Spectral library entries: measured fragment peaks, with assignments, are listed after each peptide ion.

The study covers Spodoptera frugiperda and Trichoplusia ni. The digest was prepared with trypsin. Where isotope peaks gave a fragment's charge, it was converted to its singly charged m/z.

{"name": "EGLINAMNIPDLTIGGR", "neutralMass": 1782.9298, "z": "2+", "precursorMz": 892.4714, "data": {"828.458": [100, "y8"],"1371.706": [58, "y13"],"1186.625": [43, "y11"],"1055.585": [43, "y10"],"616.378": [27, "y6"],"300.156": [19, "b3"],"1257.681": 19,"941.542": [18, "y9"],"1258.666": 16,"1064.637": 13,"580.305": [12, "b6-H2O"],"722.461": 12,"187.071": [11, "b2"],"609.378": 8,"529.338": 8,"289.162": [7, "y3"],"1158.692": 6,"1188.619": 6,"1354.675": [6, "y13-NH3"],"503.292": [5, "y5"],"510.256": [5, "b5-NH3"],"367.233": 5,"254.150": 5,"265.118": 4,"694.465": 4,"1038.560": [4, "y10-NH3"],"175.119": [4, "y1"],"811.438": [4, "y8-NH3"],"270.145": 4,"536.312": 3,"282.143": [3, "b3-H2O"],"544.249": 3,"293.115": 3,"409.207": 3,"1485.781": 2,"482.262": 2,"731.403": [2, "y7"],"1177.719": 2,"1223.600": 2,"468.208": 2,"395.229": [2, "b4-H2O"],"326.171": [2, "internal IPD"],"129.102": 2,"1170.604": 2,"1169.631": 2,"431.171": [2, "internal NAMN"],"402.247": [2, "y4"],"252.135": 1,"581.392": 1,"228.134": [1, "internal IN"],"385.246": [1, "internal LTIG"],"956.474": 1,"169.062": [1, "b2-H2O"],"272.162": [1, "a3"],"485.235": 1,"1425.830": 1,"810.442": [1, "y8-H2O"],"579.848": 1,"1197.604": 1,"1382.705": [1, "b13"],"809.348": 1,"158.093": [1, "y1-NH3"],"136.076": 1,"523.304": 1}}
Assignment confidence: 99%

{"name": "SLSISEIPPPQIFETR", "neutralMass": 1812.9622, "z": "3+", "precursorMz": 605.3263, "data": {"577.325": 100,"833.431": 66,"704.387": 34,"120.081": [28, "Imm-F"],"676.393": 26,"805.436": 19,"987.522": [14, "y8"],"458.252": 13,"1084.578": [11, "y9"],"1084.587": 11,"890.474": [10, "y7"],"378.130": 9,"263.103": 8,"173.129": [6, "a2"],"441.227": 5,"259.108": 4,"374.136": 4,"201.124": [4, "b2"],"231.115": 4,"249.122": 3,"588.294": 3,"665.365": [3, "y5"],"1095.531": 3,"884.509": 3,"197.139": 3,"147.112": 2,"552.278": [2, "y4"],"560.297": 2,"270.144": [2, "b3-H2O"],"229.117": 2,"443.156": 2,"890.483": 2,"231.061": 2,"1553.830": 2,"235.107": 2,"288.156": [1, "b3"],"703.878": 1,"276.165": [1, "y2"],"625.380": 1}}
Assignment confidence: 99%

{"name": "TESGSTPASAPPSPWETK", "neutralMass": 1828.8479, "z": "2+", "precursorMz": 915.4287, "data": {"941.474": [100, "y8"],"1267.634": [52, "y12"],"660.337": [17, "y5"],"1099.540": [9, "y10"],"844.426": [8, "y7"],"1012.512": [8, "y9"],"231.097": [8, "b2"],"202.083": 6,"923.472": [6, "y8-H2O"],"545.223": [4, "b6-H2O"],"315.168": 3,"203.103": [3, "a2"],"813.379": 3,"315.130": 3,"527.208": 3,"509.203": 3,"248.160": [3, "y2"],"747.363": [3, "y6"],"256.129": [2, "internal PAS"],"413.179": [2, "internal PWE"],"375.153": [2, "b4"],"739.417": 2,"359.192": [2, "y3-H2O"],"339.203": 2,"500.208": 2,"385.134": 2,"694.329": 2,"1076.604": 2,"282.145": [2, "internal PPS"],"309.157": 2,"226.118": 2,"169.097": [1, "internal PA"],"143.101": 1,"168.134": 1,"149.874": 1,"163.593": 1}}
Assignment confidence: 99%